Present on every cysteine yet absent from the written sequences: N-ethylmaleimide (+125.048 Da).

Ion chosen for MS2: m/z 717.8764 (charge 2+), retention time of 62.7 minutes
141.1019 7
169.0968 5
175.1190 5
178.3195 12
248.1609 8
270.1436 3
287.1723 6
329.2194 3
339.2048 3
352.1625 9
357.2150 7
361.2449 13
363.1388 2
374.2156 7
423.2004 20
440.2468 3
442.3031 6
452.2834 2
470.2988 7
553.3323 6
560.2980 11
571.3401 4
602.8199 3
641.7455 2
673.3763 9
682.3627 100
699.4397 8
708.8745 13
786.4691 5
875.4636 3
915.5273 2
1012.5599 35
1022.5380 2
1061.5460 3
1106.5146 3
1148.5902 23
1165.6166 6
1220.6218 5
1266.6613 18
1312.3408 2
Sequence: APTH(+15.99)PELLWAQR
Est. probability: 0.90
Chemical formula: C65H99N19O18
Theoretical neutral mass: 1433.7415 Da
Share of listed intensity explained: 72%
Backbone bonds with an ion: 9 of 11
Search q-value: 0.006
Assignments:
141.1019 7 <a2>
169.0968 5 <b2>
175.1190 5 <y1>
178.3195 12 <unassigned>
248.1609 8 <unassigned>
270.1436 3 <b3>
287.1723 6 <unassigned>
329.2194 3 <unassigned>
339.2048 3 <unassigned>
352.1625 9 <PTH(+15.99) internal>
357.2150 7 <unassigned>
361.2449 13 <unassigned>
363.1388 2 <unassigned>
374.2156 7 <y3>
423.2004 20 <b4>
440.2468 3 <unassigned>
442.3031 6 <unassigned>
452.2834 2 <unassigned>
470.2988 7 <unassigned>
553.3323 6 <unassigned>
560.2980 11 <y4>
571.3401 4 <unassigned>
602.8199 3 <unassigned>
641.7455 2 <unassigned>
673.3763 9 <y5>
682.3627 100 <y11^2>
699.4397 8 <unassigned>
708.8745 13 <p-H2O^2>
786.4691 5 <y6>
875.4636 3 <b8>
915.5273 2 <unassigned>
1012.5599 35 <y8>
1022.5380 2 <unassigned>
1061.5460 3 <b9>
1106.5146 3 <unassigned>
1148.5902 23 <y9-NH3>
1165.6166 6 <y9>
1220.6218 5 <unassigned>
1266.6613 18 <y10>
1312.3408 2 <unassigned>

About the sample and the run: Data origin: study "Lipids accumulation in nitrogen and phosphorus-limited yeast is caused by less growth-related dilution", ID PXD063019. Species in the dataset: Yarrowia lipolytica and Rhodotorula toruloides. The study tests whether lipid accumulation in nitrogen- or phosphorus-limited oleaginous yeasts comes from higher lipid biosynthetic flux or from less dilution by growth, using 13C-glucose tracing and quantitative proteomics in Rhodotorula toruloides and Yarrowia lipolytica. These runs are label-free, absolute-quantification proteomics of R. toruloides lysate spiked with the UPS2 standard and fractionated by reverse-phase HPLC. Digestion enzyme: trypsin. Fragmentation mode: HCD.